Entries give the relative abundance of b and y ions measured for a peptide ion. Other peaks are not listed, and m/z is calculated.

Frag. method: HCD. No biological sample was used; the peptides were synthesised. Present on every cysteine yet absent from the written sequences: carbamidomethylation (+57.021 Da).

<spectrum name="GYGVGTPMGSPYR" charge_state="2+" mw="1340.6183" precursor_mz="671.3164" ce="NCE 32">
<mass>175.119 221.092 278.114 338.182 377.182 404.195 434.203 435.235 454.718 522.267 535.251 561.274 579.289 710.329 807.382 908.429 965.451 1064.519 1121.541</mass>
<I>5 22 47 1 4 15 2 10 2 3 2 1 12 8 100 11 64 3 11</I>
<ann>"y1" "b2" "b3" "y2" "b4" "y7^2+" "b5" "y3" "y8^2+" "y4" "b6" "y11^2+" "y5" "y6" "y7" "y8" "y9" "y10" "y11"</ann>
</spectrum>

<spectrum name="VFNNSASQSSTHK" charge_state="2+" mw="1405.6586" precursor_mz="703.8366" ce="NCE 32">
<mass>147.113 247.144 385.219 559.283 580.768 654.302 774.374 845.411 932.443 1046.486 1160.529</mass>
<I>11 53 20 44 66 26 72 100 85 51 86</I>
<ann>"y1" "b2" "y3" "y5" "y11^2+" "y12^2+" "y7" "y8" "y9" "y10" "y11"</ann>
</spectrum>

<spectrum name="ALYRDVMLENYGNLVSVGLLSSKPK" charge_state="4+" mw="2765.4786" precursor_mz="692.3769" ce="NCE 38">
<mass>147.113 185.128 244.166 330.208 348.192 359.698 372.261 386.750 415.261 425.218 459.293 464.795 481.760 504.293 508.311 521.303 546.325 557.845 603.303 614.387 619.320 659.409 671.409 684.834 699.919 718.388 772.493 781.451 826.909 829.514 849.429 928.583 962.513 1015.615 1091.555 1114.683 1205.598 1227.767 1341.810 1398.832</mass>
<I>16 9 52 2 1 3 12 1 3 1 12 2 2 6 4 3 40 6 2 2 33 25 2 2 9 59 13 4 2 47 100 15 29 60 21 23 14 6 3 5</I>
<ann>"y1" "b2" "y2" "y6^2+" "b3" "b6^2+" "y3" "y7^2+" "y8^2+" "b7^2+" "y4" "y9^2+" "b8^2+" "b4" "y10^2+" "y15^3+" "y5" "y11^2+" "b10^2+" "y12^2+" "b5" "y6" "y13^2+" "b11^2+" "y14^2+" "b6" "y7" "y15^2+" "b14^2+" "y8" "b7" "y9" "b8" "y10" "b9" "y11" "b10" "y12" "y13" "y14"</ann>
</spectrum>